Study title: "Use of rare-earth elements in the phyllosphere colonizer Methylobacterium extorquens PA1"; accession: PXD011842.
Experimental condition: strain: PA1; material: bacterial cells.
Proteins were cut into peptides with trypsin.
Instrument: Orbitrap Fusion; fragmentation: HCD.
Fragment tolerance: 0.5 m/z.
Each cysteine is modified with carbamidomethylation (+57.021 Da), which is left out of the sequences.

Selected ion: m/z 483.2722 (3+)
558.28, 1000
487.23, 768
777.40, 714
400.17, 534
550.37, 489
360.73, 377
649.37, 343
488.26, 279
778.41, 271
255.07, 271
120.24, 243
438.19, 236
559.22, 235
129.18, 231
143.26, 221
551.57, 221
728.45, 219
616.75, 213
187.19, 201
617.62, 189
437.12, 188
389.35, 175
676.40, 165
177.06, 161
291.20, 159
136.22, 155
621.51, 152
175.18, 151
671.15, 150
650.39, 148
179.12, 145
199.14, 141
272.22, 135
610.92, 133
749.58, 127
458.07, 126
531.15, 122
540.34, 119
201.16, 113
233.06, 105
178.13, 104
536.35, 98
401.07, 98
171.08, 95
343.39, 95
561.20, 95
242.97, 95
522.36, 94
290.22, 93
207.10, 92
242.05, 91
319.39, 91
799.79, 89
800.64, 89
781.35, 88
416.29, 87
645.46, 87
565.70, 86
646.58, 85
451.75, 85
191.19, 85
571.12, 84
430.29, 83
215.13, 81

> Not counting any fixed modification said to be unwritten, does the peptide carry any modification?
No, none to report.

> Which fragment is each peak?
y1 (175.18), y2 (272.22), y4 (400.17), y5 (487.23), y6 (558.28), y8 (728.45), b4 (437.12), b5 (550.37), b6 (649.37), b7 2+ (360.73), b8 (777.40), b8 2+ (389.35), y4 isotope (401.07), y5 isotope (488.26), b5 isotope (551.57), y6 isotope (559.22), b6 isotope (650.39), b8 isotope (778.41)

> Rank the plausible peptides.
{"HIADLVAGIASGAPR": "99%"}

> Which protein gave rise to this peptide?
DNA repair protein RadA (radA, A0AAX3WEV8), residues 447 to 461.

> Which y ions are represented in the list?
y1, y2, y4, y5, y6 and y8.